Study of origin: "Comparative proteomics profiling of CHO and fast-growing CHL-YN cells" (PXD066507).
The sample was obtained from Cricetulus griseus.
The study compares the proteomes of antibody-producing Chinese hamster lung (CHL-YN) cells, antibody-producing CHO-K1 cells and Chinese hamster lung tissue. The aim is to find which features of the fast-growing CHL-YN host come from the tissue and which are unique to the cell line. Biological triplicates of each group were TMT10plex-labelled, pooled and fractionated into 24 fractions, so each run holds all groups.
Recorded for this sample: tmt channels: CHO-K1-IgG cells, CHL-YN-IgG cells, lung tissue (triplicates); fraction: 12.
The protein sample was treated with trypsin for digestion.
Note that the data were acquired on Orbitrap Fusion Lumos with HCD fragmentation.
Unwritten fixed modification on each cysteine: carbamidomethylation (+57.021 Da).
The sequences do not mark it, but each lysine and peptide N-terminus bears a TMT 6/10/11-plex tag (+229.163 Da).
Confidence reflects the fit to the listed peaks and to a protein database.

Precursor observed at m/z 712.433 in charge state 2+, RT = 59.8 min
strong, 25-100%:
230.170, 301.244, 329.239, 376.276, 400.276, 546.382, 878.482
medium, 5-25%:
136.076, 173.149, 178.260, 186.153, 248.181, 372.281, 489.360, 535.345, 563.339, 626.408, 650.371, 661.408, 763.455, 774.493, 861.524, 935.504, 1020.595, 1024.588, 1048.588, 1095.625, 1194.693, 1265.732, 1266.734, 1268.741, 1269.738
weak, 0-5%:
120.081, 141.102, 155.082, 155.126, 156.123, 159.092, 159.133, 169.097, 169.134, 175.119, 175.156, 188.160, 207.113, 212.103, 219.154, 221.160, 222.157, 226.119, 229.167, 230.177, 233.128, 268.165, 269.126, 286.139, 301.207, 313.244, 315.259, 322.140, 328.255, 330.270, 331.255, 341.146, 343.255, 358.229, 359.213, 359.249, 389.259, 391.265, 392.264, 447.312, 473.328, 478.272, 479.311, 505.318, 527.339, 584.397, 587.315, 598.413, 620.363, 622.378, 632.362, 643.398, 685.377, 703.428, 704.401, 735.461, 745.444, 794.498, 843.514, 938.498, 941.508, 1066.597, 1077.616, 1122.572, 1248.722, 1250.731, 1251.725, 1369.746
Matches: {"VAYSLDGLK": "confident"}
Mods: only the fixed ones
Molecular formula: C60[13C]8H112N12[15N]2O18
Calculated monoisotopic mass: 1422.8488 Da
Explained intensity: 68%
Backbone bonds with an ion: 8 of 8
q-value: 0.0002
Fragment ions:
136.08  imm Y
230.17  tag ion
286.14  internal-LDG
301.24  a1
322.14  internal-AYS
329.24  b1
359.25  y1-NH3
372.28  a2
376.28  y1
400.28  b2
489.36  y2
535.35  a3
546.38  y3
563.34  b3
622.38  a4
632.36  b4-H2O
643.40  y4-H2O
650.37  b4
661.41  y4
703.43  parent-H2O^2
735.46  a5
745.44  b5-H2O
763.46  b5
774.49  y5
843.51  y6-H2O
861.52  y6
878.48  b6
935.50  b7
1020.60  a8
1024.59  y7
1048.59  b8
1077.62  y8-H2O
1095.63  y8